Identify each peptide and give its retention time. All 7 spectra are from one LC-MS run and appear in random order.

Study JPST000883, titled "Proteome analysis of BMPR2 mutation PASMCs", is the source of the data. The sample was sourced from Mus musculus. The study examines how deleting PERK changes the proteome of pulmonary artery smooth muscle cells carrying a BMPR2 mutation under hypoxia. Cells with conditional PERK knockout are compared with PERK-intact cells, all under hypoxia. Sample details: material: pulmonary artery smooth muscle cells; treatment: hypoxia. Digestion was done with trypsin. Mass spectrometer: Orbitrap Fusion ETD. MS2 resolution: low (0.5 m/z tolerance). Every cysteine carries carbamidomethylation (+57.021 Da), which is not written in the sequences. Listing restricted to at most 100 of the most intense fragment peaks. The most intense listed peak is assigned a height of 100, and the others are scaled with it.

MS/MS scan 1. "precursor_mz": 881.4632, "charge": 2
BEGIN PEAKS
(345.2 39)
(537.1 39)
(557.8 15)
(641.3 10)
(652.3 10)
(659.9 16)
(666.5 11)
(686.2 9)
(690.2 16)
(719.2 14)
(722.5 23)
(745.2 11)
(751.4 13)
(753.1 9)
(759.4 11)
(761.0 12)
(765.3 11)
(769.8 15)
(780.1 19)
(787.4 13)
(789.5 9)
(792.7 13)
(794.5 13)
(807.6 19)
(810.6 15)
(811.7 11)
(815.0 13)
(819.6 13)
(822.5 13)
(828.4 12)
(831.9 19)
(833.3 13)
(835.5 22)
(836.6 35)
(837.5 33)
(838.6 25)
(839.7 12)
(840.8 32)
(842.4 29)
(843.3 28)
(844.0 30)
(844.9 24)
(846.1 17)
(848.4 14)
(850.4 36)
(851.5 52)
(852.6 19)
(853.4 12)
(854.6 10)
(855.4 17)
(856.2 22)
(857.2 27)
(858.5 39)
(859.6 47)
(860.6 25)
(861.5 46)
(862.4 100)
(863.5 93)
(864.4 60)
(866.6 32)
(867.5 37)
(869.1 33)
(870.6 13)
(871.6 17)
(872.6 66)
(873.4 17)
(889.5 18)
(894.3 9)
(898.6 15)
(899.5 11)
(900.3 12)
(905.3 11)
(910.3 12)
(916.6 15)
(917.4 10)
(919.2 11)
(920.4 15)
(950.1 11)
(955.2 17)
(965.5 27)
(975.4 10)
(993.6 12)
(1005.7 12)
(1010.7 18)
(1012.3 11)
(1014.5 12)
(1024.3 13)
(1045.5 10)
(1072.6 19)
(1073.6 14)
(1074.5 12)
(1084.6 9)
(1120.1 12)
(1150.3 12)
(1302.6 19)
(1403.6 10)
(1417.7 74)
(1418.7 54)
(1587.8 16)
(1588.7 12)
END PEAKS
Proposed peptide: VSKEMDRETLIDVAR (0.99)
Peaks accounted for: y3 345.2; y9^2 537.1; y11^2 659.9; b6 690.2; y7 787.4; b7-H2O 828.4; y14^2 831.9; precursor-H2O^2 872.6; y8 916.6; y8 isotope 917.4; b8 975.4; y9 1072.6; y9 isotope 1073.6; b11 1302.6; b12 1417.7; b12 isotope 1418.7; b14 1587.8; b14 isotope 1588.7
Recorded at 32.7 min

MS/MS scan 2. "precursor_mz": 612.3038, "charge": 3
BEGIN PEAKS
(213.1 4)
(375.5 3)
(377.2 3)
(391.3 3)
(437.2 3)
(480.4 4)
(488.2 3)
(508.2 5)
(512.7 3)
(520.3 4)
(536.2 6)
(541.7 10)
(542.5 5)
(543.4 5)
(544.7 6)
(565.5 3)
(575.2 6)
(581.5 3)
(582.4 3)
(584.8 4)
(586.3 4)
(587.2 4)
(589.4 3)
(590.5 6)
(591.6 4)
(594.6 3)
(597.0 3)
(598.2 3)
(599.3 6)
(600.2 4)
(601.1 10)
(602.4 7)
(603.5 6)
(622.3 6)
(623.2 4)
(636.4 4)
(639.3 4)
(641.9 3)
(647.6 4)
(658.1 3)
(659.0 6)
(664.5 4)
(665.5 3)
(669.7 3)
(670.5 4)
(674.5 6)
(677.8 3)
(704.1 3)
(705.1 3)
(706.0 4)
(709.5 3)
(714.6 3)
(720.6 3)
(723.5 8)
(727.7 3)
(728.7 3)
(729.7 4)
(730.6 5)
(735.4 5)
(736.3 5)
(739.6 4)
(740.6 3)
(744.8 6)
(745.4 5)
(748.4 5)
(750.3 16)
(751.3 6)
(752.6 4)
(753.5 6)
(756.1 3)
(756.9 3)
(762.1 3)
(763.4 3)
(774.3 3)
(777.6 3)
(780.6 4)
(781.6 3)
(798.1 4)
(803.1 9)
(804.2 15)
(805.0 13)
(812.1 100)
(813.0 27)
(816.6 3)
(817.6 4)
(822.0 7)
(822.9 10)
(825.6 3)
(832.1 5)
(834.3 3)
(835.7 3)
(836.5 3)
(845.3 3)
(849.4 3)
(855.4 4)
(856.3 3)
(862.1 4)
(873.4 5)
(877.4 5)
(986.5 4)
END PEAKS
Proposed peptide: VIPDTLTDMVNQMTEK (0.99)
Peaks accounted for: b2 213.1; y3 377.2; y5 636.4; b6 639.3; y6 750.3; y6 isotope 751.3; y14-H2O^2 803.1; y14^2 812.1; y7 849.4; b8 855.4; b9 986.5
Recorded at 72.8 min

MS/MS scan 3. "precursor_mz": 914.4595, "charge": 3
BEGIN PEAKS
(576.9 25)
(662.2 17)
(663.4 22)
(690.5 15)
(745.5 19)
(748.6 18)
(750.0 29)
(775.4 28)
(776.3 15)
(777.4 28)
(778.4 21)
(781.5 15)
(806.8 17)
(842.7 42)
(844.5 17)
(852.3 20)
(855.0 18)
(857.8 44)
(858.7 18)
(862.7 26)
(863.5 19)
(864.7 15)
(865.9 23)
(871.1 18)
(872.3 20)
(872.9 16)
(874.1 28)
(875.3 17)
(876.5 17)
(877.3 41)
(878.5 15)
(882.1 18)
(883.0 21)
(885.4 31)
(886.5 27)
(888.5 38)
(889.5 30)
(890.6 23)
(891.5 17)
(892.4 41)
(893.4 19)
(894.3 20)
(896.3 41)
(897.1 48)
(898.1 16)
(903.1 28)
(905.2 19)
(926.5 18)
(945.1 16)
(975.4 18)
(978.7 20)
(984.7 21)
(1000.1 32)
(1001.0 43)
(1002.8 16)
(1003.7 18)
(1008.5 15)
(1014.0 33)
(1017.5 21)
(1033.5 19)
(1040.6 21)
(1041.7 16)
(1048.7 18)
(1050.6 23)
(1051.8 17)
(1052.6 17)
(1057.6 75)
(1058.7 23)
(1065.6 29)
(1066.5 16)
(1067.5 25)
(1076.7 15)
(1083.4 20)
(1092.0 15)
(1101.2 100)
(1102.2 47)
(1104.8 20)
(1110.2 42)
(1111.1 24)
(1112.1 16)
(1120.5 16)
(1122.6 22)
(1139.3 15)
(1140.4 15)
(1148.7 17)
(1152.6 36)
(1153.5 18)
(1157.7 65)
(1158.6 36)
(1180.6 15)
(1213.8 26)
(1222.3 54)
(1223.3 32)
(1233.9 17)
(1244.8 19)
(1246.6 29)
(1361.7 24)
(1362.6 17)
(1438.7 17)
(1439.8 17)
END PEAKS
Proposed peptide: LGKELSSAESQLHDTQELLQEETR (0.99)
Peaks accounted for: y5 662.2; b14^2 748.6; y12^2 750.0; y6 775.4; y6 isotope 776.3; y22^3 857.8; y7 888.5; y16^2 978.7; y17^2 1014.0; y8 1017.5; b19^2 1040.6; y18^2 1057.6; y19^2 1101.2; b20^2 1104.8; y20^2 1157.7; y21^2 1222.3; b22^2 1233.9; y10 1246.6; y11 1361.7; y11 isotope 1362.6
Recorded at 57.2 min

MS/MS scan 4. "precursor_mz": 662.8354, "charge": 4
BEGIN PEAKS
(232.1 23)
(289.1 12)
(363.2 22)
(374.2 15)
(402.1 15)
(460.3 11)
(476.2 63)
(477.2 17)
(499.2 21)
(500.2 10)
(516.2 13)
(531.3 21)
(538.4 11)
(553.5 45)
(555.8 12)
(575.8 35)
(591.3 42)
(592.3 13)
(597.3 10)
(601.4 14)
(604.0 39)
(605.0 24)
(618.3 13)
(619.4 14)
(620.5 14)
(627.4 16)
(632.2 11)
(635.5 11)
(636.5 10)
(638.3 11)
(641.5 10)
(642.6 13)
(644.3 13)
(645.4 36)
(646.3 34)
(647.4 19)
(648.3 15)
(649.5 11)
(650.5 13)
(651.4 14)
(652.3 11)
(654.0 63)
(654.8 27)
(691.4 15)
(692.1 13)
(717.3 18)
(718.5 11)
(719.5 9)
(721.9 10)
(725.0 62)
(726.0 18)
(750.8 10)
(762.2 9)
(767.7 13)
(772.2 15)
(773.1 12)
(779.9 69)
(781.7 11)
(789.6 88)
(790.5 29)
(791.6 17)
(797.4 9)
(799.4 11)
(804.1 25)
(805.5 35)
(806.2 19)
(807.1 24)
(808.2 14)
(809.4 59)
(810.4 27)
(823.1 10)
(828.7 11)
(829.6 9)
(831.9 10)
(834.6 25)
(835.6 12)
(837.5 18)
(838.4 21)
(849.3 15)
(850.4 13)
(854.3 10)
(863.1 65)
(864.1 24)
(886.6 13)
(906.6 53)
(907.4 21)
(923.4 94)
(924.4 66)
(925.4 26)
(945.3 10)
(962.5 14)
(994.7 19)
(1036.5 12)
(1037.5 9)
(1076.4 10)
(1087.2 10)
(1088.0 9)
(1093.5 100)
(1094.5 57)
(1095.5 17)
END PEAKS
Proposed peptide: FSLKPYTSFEELTGEKEMAAELK (0.99)
Peaks accounted for: y4 460.3; b4 476.2; b4 isotope 477.2; y5 531.3; y10^2 553.5; y15^3 575.8; y11^2 604.0; b12^2 721.9; y13^2 725.0; y14^2 789.6; y21^3 805.5; b7 837.5; y15^2 863.1; y16^2 906.6; y19^2 1087.2
Recorded at 65.2 min

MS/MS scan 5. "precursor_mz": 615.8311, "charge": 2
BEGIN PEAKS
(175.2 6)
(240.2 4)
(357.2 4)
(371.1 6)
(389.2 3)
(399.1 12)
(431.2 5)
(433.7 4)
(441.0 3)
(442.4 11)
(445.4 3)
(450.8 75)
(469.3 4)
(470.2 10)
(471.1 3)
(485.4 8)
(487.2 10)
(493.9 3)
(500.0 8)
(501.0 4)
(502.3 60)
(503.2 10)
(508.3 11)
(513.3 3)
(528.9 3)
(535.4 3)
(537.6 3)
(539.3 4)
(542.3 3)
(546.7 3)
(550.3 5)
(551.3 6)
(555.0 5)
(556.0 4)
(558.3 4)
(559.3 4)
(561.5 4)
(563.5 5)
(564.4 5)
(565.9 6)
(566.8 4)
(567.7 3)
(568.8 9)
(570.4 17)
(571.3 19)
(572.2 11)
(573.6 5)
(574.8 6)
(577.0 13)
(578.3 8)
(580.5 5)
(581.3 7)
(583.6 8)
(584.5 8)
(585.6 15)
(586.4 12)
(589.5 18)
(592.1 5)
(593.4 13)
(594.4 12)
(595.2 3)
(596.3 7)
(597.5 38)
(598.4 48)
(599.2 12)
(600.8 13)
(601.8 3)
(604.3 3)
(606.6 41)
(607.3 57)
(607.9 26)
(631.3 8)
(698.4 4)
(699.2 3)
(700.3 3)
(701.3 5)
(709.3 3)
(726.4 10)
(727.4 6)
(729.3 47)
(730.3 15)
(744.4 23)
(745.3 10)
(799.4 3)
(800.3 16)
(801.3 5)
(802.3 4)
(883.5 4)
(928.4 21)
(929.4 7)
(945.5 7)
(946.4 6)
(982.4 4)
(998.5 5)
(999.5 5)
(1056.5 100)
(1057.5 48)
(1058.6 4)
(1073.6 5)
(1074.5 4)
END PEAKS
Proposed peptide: SQDRLEAQKR (0.99)
Peaks accounted for: y1 175.2; y3 431.2; y7^2 450.8; b4-NH3 470.2; b4-NH3 isotope 471.1; b4 487.2; y4 502.3; y4 isotope 503.2; y8^2 508.3; precursor-H2O^2 607.3; y5 631.3; a6 701.3; y6-H2O 726.4; b6 729.3; b6 isotope 730.3; y6 744.4; y6 isotope 745.3; b7 800.3; b7 isotope 801.3; y7-NH3 883.5; b8 928.4; b8 isotope 929.4; y8-NH3 998.5; b9 1056.5; b9 isotope 1057.5
Recorded at 6.5 min

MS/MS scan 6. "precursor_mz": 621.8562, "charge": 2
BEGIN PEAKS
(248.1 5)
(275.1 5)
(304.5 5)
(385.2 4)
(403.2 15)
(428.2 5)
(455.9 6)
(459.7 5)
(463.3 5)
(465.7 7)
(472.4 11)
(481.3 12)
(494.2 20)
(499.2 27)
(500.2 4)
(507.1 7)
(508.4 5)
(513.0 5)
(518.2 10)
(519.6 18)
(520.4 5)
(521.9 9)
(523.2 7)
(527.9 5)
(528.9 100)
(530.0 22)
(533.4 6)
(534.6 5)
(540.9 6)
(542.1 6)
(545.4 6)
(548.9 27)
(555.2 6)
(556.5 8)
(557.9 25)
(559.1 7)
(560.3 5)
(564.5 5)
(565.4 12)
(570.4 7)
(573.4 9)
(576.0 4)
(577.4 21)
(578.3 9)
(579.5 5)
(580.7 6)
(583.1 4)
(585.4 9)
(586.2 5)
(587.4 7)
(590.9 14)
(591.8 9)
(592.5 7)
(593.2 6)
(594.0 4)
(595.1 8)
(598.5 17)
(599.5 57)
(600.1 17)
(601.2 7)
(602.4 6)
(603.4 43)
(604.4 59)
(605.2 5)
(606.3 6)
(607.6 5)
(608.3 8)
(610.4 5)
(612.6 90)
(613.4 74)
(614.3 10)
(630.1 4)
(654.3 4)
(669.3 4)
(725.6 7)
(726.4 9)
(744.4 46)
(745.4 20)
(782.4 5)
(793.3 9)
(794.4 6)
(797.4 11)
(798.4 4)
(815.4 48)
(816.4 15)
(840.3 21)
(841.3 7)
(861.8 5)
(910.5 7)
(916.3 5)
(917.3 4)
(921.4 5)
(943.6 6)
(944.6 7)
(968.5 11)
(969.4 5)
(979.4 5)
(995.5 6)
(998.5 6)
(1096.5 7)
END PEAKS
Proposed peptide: DNSKLAPALSVK (0.85); EAVKTLGGDPKK (0.10)
Peaks accounted for, taking the likeliest candidate: b11^2 548.9; precursor-H2O^2 612.6; b7 726.4; b8 797.4; b9 910.5; b10-H2O 979.4; y10-H2O 995.5; b11 1096.5
Recorded at 6.3 min

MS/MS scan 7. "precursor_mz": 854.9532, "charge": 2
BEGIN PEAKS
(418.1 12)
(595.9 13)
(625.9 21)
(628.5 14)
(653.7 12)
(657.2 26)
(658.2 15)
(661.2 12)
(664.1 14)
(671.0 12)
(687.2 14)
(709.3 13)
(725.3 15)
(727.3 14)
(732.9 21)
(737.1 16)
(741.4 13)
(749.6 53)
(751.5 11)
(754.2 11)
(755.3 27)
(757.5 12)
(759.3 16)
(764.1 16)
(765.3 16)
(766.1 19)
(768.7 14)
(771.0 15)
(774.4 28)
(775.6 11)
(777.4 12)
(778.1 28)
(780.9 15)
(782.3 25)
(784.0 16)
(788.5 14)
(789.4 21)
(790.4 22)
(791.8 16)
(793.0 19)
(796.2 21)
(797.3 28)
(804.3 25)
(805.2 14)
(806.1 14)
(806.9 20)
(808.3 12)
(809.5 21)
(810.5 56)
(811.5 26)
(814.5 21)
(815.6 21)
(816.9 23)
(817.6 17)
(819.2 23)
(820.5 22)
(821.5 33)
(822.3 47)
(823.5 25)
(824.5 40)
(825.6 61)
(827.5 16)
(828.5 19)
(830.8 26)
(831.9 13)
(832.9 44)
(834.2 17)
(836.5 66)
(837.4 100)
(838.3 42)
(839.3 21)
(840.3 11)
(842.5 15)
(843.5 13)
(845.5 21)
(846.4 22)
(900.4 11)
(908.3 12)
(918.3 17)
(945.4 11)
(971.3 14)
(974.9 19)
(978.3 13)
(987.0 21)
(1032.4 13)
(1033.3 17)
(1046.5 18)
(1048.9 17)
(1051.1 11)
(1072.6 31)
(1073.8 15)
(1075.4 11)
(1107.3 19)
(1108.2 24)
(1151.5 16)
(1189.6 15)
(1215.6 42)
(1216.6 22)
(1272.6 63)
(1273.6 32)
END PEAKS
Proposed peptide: GPGPKGPSGTVSEAQLAR (0.99)
Peaks accounted for: y6 687.2; y15^2 749.6; y7 774.4; b10 836.5; b13 1151.5; y12 1215.6; y12 isotope 1216.6; y13 1272.6; y13 isotope 1273.6
Recorded at 22.2 min